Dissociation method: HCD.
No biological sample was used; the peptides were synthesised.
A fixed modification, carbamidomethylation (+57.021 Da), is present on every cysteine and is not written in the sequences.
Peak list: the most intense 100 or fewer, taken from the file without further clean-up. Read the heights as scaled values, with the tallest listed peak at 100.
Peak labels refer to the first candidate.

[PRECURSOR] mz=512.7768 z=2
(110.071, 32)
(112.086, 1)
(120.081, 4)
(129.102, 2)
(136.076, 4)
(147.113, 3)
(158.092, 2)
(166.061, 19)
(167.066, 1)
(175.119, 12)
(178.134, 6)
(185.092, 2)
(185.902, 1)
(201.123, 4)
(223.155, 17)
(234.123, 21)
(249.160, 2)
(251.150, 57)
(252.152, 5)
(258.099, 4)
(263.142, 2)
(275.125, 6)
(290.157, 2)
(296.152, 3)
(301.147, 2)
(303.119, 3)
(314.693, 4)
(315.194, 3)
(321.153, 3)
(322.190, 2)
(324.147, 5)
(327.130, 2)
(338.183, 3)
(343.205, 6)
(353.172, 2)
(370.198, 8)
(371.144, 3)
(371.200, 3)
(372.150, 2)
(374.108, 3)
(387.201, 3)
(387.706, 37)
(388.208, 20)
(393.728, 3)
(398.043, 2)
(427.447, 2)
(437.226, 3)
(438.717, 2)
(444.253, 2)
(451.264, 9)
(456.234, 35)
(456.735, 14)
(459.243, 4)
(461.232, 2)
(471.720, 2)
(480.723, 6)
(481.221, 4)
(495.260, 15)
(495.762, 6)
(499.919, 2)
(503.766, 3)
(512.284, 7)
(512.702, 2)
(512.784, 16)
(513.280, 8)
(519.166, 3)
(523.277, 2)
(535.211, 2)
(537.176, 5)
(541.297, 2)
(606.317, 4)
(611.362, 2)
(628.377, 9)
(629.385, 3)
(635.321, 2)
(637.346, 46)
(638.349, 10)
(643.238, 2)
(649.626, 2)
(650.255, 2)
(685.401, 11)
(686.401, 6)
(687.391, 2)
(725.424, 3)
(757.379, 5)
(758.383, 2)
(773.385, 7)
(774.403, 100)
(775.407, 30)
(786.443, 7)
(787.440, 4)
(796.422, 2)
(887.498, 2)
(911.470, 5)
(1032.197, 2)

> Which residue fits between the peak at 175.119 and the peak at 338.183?
With a residue mass of 163.063, tyrosine (Y) matches the gap of 163.064.

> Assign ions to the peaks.
175.119 y1
338.183 y2
451.264 y3
637.346 y4
774.403 y5
387.706 y5^2
911.470 y6
456.234 y6^2
251.150 b2
158.092 y1-NH3
321.153 y2-NH3
757.379 y5-NH3
370.198 b3-H2O
223.155 a2
275.125 internal HH
296.152 internal HW-CO
324.147 internal HW
437.226 internal HWL
110.071 imm(H)
112.086 imm(R-NH3)
136.076 imm(Y)
252.152 b2 13C
371.200 b3-H2O 13C
388.208 y5^2 13C
456.735 y6^2 13C
638.349 y4 13C
758.383 y5-NH3 13C
775.407 y5 13C

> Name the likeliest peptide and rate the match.
LHHWLYR
Reliability: 99%
Runners-up: none

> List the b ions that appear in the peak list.
b2.

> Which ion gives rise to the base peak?
m/z 774.403 is due to y5, that is, the last 5 residues (HWLYR), charge 1+.

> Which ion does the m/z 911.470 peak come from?
The peak at m/z 911.470 comes from y6, that is, the last 6 residues (HHWLYR), charge 1+.